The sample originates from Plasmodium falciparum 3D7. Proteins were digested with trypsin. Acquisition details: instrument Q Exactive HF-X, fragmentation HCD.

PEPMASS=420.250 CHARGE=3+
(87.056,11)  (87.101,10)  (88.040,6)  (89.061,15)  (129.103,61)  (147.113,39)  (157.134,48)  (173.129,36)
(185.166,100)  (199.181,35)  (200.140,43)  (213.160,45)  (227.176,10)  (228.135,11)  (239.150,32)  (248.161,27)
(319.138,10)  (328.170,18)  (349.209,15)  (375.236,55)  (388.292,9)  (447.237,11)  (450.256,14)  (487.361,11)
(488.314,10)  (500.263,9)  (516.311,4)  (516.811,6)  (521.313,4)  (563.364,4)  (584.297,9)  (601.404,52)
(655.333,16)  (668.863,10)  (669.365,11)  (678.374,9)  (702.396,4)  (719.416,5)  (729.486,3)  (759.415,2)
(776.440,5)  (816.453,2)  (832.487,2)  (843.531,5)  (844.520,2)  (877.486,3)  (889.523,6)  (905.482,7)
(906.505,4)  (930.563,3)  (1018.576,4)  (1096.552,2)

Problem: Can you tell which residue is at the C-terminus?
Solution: Lysine, written K.

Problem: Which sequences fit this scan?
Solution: NITSNELVLKK [99%]

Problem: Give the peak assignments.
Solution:
a1: 87.056
y1-H2O: 129.103
y1: 147.113
a2: 200.140
b2: 228.135
y3: 388.292
y4: 487.361
y9++: 516.311
y6: 729.486
y7: 843.531
y8: 930.563